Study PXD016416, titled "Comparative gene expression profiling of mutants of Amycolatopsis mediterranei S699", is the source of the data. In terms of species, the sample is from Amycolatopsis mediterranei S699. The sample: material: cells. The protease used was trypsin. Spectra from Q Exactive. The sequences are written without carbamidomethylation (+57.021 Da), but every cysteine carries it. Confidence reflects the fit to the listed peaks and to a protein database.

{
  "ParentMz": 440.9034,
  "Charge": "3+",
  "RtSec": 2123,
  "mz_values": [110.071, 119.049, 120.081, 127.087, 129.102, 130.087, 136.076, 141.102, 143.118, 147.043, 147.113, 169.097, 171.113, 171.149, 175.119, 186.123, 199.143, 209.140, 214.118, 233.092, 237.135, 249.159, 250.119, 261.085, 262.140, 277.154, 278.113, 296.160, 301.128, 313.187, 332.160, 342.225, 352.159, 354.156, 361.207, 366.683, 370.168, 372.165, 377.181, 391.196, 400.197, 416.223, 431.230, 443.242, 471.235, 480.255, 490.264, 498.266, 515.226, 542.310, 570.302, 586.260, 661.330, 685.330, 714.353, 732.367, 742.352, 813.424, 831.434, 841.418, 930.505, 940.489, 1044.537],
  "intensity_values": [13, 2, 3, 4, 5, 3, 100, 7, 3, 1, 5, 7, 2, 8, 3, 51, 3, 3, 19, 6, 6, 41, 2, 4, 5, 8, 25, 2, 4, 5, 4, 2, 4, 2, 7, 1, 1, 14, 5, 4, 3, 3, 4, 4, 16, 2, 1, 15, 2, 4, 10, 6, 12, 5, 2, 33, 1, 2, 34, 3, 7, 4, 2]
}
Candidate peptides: {"LYNVVAYHVDK": 0.99}
Molecular formula: C62H93N15O17
Calculated monoisotopic mass: 1319.6874 Da
Mass error: +0.7 ppm
Intensity explained: 84%
Cleavages seen: 9 of 10
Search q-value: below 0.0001
Protein match: Serine hydroxymethyltransferase (glyA, A0A9R0U773)
Species: Amycolatopsis mediterranei
Neutral mass: 1319.688 Da
Order not fixed by the main ion series: L1-Y2
What each peak is:
- 147.11: y1
- 262.14: y2
- 361.21: y3
- 498.27: y4
- 661.33: y5
- 732.37: y6
- 366.68: y6 2+
- 831.43: y7
- 416.22: y7 2+
- 930.51: y8
- 1044.54: y9
- 277.15: b2
- 391.20: b3
- 490.26: b4
- 129.10: y1-H2O
- 130.09: y1-NH3
- 480.26: y4-H2O
- 714.35: y6-H2O
- 813.42: y7-H2O
- 249.16: a2
- 143.12: internal-VA-CO
- 171.11: internal-VA
- 171.15: internal-VV-CO
- 186.12: internal-NV-CO
- 199.14: internal-VV
- 209.14: internal-HV-CO
- 214.12: internal-NV
- 237.14: internal-HV
- 250.12: internal-YN-CO
- 278.11: internal-YN
- 301.13: internal-YH
- 313.19: internal-NVV
- 352.16: internal-HVD
- 372.17: internal-AYH
- 377.18: internal-YNV
- 400.20: internal-YHV
- 471.24: internal-VAYH
- 515.23: internal-YHVD
- 110.07: Imm-H
- 136.08: Imm-Y